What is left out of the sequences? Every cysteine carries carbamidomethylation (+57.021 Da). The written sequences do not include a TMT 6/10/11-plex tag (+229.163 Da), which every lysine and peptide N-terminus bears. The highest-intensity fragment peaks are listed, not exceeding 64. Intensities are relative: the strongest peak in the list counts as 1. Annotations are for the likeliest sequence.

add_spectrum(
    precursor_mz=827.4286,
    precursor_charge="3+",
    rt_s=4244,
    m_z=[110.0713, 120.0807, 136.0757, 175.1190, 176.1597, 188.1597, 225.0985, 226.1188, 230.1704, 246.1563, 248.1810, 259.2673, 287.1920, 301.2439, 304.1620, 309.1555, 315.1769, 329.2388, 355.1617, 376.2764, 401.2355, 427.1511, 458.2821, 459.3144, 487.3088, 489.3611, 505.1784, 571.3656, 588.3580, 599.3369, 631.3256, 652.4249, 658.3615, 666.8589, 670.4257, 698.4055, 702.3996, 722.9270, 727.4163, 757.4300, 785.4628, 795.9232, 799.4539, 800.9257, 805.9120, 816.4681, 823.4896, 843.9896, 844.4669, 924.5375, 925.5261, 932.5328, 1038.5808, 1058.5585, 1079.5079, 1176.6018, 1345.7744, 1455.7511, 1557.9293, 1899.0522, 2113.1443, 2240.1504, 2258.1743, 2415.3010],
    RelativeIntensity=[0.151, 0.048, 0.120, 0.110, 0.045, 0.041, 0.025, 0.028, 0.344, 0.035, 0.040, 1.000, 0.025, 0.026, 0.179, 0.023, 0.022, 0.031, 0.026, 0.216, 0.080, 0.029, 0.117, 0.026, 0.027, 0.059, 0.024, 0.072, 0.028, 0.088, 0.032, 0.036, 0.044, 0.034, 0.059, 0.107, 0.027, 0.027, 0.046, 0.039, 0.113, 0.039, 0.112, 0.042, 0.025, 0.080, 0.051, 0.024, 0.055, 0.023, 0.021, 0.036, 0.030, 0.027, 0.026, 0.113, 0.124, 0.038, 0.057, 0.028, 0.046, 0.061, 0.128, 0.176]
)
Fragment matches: imm(H) = 110.0713, imm(F) = 120.0807, imm(Y) = 136.0757, whole tag = 230.1704, a1 = 301.2439, b1 = 329.2388, y1 = 376.2764, b2 = 458.2821, y2 = 489.3611, b3 = 571.3656, y3 = 652.4249, b5 = 785.4628, y5 = 823.4896, y6 = 924.5375, b6 = 932.5328, y7 = 1038.5808, b8 = 1176.6018
Assignment: VEIVN[Deamidated]FEDHENTGNYLK (near certain)
Chemical formula: C105[13C]8H172N24[15N]2O36
Backbone bonds with an ion: 12 of 16
Protein's organism: Bacillus subtilis
Precursor neutral mass: 2479.264 Da

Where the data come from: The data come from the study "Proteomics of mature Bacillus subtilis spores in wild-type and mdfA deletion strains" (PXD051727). This sample is of Bacillus subtilis PY79 origin. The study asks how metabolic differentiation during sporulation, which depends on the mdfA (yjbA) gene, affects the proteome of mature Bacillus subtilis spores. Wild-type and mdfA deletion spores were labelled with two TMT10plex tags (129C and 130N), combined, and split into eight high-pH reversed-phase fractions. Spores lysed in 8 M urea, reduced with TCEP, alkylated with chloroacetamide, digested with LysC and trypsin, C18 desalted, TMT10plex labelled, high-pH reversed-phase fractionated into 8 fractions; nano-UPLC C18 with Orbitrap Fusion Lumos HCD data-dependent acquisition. The sample: strain: PY79; material: mature spores; extract: high pH reversed-phase peptide fraction; fraction: 2. Digestion enzyme: trypsin.